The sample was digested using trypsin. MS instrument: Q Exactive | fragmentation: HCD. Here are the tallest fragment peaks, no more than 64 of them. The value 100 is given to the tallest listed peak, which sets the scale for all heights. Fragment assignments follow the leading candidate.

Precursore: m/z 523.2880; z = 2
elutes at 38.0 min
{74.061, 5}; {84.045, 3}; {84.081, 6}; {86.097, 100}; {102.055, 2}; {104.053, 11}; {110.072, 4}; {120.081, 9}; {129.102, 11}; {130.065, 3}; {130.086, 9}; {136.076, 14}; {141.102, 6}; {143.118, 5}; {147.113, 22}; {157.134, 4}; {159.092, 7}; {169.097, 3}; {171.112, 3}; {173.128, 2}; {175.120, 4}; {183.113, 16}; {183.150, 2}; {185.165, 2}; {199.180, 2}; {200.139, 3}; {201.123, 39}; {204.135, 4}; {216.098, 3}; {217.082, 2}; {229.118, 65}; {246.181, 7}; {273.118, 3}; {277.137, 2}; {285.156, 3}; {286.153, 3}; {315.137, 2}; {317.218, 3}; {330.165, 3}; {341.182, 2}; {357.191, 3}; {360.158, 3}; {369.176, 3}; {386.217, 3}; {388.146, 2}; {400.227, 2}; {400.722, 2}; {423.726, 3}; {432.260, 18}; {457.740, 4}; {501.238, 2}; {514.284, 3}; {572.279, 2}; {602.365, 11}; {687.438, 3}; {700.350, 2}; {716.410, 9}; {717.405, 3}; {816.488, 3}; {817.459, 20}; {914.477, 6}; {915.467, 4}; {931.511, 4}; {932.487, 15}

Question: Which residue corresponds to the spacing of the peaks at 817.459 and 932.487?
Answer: The match is aspartate (D): gap 115.028, residue mass 115.027.

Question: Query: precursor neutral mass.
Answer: (m/z − 1.00728) × 2 = 1044.561 Da.

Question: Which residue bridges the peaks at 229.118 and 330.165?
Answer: The gap is 101.047, which matches threonine (T), residue mass 101.048.

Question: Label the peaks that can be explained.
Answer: 147.113 is y1 | 246.181 is y2 | 432.260 is y3 | 602.365 is y5 | 716.410 is y6 | 817.459 is y7 | 932.487 is y8 | 229.118 is b2 | 330.165 is b3 | 129.102 is y1-H2O | 130.086 is y1-NH3 | 400.227 is y7-H2O++ | 400.722 is y7-NH3++ | 914.477 is y8-H2O | 915.467 is y8-NH3 | 457.740 is y8-H2O++ | 201.123 is a2 | 514.284 is precursor-H2O++ | 143.118 is internal GI-CO | 171.112 is internal GI | 216.098 is internal TN | 217.082 is internal DT | 273.118 is internal TNG | 285.156 is internal NGI | 286.153 is internal WV | 357.191 is internal GIW | 388.146 is internal DTNG | 74.061 is Imm-T | 84.081 is Imm-K-NH3 | 86.097 is Imm-L/I | 159.092 is Imm-W

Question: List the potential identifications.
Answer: LDTNGIWVK (99%)

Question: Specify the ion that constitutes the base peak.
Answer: That peak, m/z 86.097, is Imm-L/I: the immonium ion of leucine or isoleucine.

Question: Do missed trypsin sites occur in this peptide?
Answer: Zero missed sites.